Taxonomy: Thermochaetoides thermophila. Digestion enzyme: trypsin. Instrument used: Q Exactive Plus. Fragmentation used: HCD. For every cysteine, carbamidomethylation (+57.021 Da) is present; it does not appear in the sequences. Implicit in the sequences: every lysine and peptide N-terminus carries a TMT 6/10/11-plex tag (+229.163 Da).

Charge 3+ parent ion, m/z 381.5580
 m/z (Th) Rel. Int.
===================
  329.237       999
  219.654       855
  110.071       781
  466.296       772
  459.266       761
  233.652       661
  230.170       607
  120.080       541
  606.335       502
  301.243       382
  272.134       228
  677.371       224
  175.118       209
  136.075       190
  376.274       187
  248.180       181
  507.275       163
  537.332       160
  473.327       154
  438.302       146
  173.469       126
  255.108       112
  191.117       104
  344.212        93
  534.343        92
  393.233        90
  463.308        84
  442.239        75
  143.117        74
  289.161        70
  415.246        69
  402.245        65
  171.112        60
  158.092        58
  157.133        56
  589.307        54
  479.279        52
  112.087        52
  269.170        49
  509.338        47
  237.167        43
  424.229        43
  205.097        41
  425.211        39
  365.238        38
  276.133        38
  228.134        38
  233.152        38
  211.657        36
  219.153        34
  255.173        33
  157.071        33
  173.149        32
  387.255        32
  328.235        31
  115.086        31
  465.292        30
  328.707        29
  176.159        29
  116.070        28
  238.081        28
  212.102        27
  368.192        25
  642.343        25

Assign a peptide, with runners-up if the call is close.
VHAFGLNR, 99%

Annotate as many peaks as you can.
329.237 is b1; 110.071 is imm(H); 466.296 is b2; 459.266 is y4; 233.652 is b2++; 230.170 is tag ion; 120.080 is imm(F); 606.335 is y5; 301.243 is a1; 272.134 is y2-NH3; 677.371 is y6; 175.118 is y1; 537.332 is b3; 438.302 is a2; 442.239 is y4-NH3; 143.117 is internal-GL-CO; 289.161 is y2; 402.245 is y3; 171.112 is internal-GL; 158.092 is y1-NH3; 589.307 is y5-NH3; 112.087 is imm(R-NH3); 269.170 is b3++; 509.338 is a3; 205.097 is internal-FG; 276.133 is internal-AFG; 228.134 is internal-LN